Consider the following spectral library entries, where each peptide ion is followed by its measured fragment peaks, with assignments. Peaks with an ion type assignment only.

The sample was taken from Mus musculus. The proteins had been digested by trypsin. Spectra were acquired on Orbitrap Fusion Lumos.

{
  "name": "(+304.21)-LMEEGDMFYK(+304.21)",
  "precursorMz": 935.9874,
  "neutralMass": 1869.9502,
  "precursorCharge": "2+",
  "peakList": [[104.053, 72, "M immonium"], [120.082, 145, "F immonium"], [136.077, 233, "Y immonium"], [261.091, 78, "internal ME"], [305.216, 619, "intact tag"], [390.307, 498, "a1"], [418.300, 999, "b1"], [451.323, 717, "y1"], [549.343, 315, "b2"], [614.386, 448, "y2"], [650.387, 102, "a3"], [678.386, 371, "b3"], [761.449, 347, "y3"], [779.437, 120, "a4"], [807.428, 302, "b4"], [864.439, 79, "b5"], [892.501, 343, "y4"], [979.478, 882, "b6"], [1064.546, 150, "y6"], [1110.526, 337, "b7"], [1193.583, 94, "y7"], [1257.594, 184, "b8"], [1322.637, 107, "y8"], [1453.699, 90, "y9"]]
}
ID confidence: almost certain, 99%

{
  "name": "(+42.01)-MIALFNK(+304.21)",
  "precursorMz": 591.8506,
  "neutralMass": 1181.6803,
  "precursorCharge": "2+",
  "peakList": [[104.053, 26, "M immonium"], [120.081, 243, "F immonium"], [146.064, 23, "a1"], [157.134, 95, "internal IA-CO"], [174.059, 40, "b1"], [185.129, 97, "internal IA"], [259.149, 30, "a2"], [287.144, 999, "b2"], [305.216, 159, "intact tag"], [358.181, 486, "b3"], [451.322, 312, "y1"], [548.341, 70, "y2-NH3"], [565.365, 373, "y2"], [695.411, 43, "y3-NH3"], [712.434, 313, "y3"], [825.515, 67, "y4"], [896.556, 27, "y5"]]
}
ID confidence: almost certain, 99%

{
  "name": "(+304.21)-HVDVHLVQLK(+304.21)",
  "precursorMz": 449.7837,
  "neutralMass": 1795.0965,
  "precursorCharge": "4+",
  "peakList": [[101.072, 124, "Q immonium"], [110.072, 999, "H immonium"], [221.642, 44, "b1++"], [237.136, 48, "internal VH"], [305.215, 169, "intact tag"], [328.690, 250, "b3++"], [350.217, 45, "internal VHL"], [378.223, 93, "b4++"], [442.275, 98, "b1"], [446.752, 351, "b5++"], [503.297, 52, "b6++"], [564.406, 133, "y2"], [656.369, 342, "b3"], [675.441, 50, "y3-NH3"], [692.468, 40, "y3"], [755.437, 501, "b4"]]
}
ID confidence: almost certain, 99%

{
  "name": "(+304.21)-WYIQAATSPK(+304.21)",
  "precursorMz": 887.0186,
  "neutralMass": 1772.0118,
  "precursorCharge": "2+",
  "peakList": [[101.072, 82, "Q immonium"], [214.157, 134, "internal IQ-CO"], [242.152, 209, "internal IQ"], [305.216, 337, "intact tag"], [451.321, 282, "y1"], [463.302, 318, "a1"], [491.297, 730, "b1"], [548.374, 999, "y2"], [626.367, 200, "a2"], [635.409, 241, "y3"], [654.361, 887, "b2"], [736.458, 249, "y4"], [739.453, 122, "a3"], [767.447, 366, "b3"], [807.496, 129, "y5"], [878.527, 174, "y6"], [895.504, 383, "b4"], [966.534, 286, "b5"], [1037.588, 211, "b6"], [1138.627, 96, "b7"]]
}
ID confidence: almost certain, 99%